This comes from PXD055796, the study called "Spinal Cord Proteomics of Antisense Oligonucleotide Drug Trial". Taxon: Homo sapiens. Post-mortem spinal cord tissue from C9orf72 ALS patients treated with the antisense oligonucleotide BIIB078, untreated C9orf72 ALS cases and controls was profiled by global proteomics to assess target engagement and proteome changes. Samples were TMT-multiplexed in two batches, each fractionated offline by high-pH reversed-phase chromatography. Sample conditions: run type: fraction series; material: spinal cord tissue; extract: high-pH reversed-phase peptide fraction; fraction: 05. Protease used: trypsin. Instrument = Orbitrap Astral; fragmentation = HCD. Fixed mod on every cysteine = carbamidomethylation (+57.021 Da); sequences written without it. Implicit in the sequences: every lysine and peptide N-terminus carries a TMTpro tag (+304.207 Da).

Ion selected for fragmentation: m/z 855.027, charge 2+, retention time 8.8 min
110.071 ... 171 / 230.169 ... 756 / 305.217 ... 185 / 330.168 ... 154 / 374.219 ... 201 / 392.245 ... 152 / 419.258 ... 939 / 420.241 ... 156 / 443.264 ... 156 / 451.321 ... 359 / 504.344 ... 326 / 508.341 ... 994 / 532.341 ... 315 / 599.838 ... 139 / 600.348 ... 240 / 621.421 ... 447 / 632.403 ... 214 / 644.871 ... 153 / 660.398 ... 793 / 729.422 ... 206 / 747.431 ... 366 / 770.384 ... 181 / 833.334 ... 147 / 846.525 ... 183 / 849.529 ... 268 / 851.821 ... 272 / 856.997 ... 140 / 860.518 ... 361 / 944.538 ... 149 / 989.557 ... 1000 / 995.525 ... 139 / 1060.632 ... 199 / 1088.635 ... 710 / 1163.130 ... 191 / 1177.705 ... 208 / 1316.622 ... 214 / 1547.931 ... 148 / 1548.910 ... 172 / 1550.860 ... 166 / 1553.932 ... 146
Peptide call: NIQSLEVIGK (prob. 99%)
Mods: only the fixed ones | Elemental formula: C64[13C]14H135N15[15N]4O22 | Monoisotopic mass: 1708.0380 Da | Bond coverage: 9 of 9 | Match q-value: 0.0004 | Protein: Platelet basic protein (PPBP, P02775) | Position in protein: 76-85 | Organism: Homo sapiens | Neutral mass: 1708.039 Da | Residues the ladder does not order: none
Fragment matches: 989.557 = b6+, 508.341 = y2+, 419.258 = b1+, 660.398 = b3+, 1088.635 = b7+, 621.421 = y3+, 747.431 = b4+, 860.518 = b5+, 451.321 = y1+, 504.344 = a2+, 532.341 = b2+, 849.529 = y5+, 632.403 = a3+, 1177.705 = y8+, 729.422 = b4-H2O+, 1060.632 = a7+, 305.217 = tag ion, 846.525 = parent-NH3++, 330.168 = int SLE